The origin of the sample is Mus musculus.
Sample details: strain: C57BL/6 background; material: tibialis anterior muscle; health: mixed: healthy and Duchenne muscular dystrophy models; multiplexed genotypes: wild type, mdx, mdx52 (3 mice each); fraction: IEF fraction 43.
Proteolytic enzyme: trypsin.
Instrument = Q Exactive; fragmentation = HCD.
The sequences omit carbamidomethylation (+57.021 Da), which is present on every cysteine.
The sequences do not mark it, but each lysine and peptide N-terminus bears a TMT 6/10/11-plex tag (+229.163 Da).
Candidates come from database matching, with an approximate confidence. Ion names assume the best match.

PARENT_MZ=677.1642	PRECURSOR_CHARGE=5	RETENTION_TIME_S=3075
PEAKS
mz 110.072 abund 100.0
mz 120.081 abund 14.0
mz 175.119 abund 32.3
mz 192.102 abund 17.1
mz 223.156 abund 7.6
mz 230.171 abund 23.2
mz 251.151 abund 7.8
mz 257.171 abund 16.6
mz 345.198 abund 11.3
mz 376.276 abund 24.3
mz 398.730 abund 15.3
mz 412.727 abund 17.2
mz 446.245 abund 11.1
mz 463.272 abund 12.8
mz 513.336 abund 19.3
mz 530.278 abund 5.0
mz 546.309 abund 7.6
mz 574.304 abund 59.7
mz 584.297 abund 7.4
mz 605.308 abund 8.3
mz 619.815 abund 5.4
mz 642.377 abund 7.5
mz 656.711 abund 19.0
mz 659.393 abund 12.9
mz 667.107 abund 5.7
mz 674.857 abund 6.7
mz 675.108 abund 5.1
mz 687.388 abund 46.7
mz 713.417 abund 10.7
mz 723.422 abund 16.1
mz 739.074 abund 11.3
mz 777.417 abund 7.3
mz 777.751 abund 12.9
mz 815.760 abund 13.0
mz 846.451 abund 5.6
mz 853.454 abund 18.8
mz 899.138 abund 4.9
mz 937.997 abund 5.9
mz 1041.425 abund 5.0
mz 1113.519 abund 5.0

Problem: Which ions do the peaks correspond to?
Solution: 175.119 (y1) | 605.308 (y5) | 846.451 (y7) | 723.422 (y10^2+) | 937.997 (y14^2+) | 739.074 (y17^3+) | 777.417 (y18^3+) | 815.760 (y19^3+) | 853.454 (y20^3+) | 899.138 (y21^3+) | 345.198 (b1) | 446.245 (b2) | 574.304 (b3) | 687.388 (b4) | 412.727 (b5^2+) | 584.297 (b8^2+) | 619.815 (b9^2+) | 546.309 (a3) | 659.393 (a4) | 223.156 (internal-LH-28) | 251.151 (internal-LH) | 110.072 (Imm-H) | 230.171 (tag ion) | 777.751 (y18^3+ 13C)

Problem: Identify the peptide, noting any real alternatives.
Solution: DTQLHLDDALRGQEDLKEQLAMVER
Certainty: secure

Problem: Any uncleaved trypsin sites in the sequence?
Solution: The enzyme failed to cut after R11 and K17, giving a count of 2.

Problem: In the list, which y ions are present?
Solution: y1, y5, y7, y10, y14, y17, y18, y19, y20 and y21.

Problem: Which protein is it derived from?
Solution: Myosin-2 (Myh2, G3UW82), residues 1659 to 1683; the same sequence is also encoded elsewhere (other genes: 1).